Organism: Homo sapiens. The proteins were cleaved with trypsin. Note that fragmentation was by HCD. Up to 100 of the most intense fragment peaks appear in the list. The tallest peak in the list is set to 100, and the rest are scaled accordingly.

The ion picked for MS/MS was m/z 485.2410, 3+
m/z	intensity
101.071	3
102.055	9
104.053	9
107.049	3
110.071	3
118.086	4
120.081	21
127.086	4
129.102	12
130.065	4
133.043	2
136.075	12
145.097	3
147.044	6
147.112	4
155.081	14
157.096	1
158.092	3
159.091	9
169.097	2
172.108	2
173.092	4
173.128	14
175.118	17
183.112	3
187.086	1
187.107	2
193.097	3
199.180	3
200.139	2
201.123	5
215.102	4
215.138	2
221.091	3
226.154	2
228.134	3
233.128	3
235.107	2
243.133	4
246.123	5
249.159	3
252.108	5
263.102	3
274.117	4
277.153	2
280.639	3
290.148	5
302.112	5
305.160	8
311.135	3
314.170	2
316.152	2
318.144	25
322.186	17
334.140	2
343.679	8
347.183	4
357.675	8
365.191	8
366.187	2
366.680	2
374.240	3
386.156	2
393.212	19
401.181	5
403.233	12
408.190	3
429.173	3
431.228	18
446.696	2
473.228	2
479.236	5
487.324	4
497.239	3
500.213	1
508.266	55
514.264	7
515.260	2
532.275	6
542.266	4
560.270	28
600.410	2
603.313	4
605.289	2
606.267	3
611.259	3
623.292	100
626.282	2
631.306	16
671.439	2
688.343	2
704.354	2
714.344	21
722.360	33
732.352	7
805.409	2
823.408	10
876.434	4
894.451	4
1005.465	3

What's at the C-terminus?
Residue: arginine (R).

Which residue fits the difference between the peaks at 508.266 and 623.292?
Between the peaks lies a gap of 115.026, matching aspartate (D), for which the residue mass is 115.027.

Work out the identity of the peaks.
175.118: y1
322.186: y2
508.266: y3
623.292: y4
722.360: y5
823.408: y6
894.451: y7
155.081: b2
318.144: b3
431.228: b4
560.270: b5
631.306: b6
732.352: b7
158.092: y1-NH3
305.160: y2-NH3
246.123: y3-NH3++
606.267: y4-NH3
704.354: y5-H2O
876.434: y7-H2O
714.344: b7-H2O
127.086: a2
290.148: a3
403.233: a4
532.275: a5
603.313: a6
479.236: precursor-H2O+++
145.097: internal AT-CO
173.092: internal AT
173.128: internal TV-CO
183.112: internal TV-H2O
187.107: internal VD-CO
193.097: internal GY-CO
201.123: internal TV
215.102: internal VD
215.138: internal LE-CO
221.091: internal GY
243.133: internal LE
249.159: internal YL-CO
274.117: internal DW-CO
277.153: internal YL
302.112: internal DW
314.170: internal LEA
316.152: internal TVD
401.181: internal VDW
102.055: immonium E
120.081: immonium F
136.075: immonium Y
159.091: immonium W

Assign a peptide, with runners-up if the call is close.
PGYLEATVDWFR [firm]

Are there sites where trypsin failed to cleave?
No missed sites.

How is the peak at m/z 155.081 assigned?
m/z 155.081 is b2: the first 2 residues (PG), charge 1+.

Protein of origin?
Inorganic pyrophosphatase (PPA1, Q15181), residues 180 to 191.

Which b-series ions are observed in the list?
b2, b3, b4, b5, b6 and b7.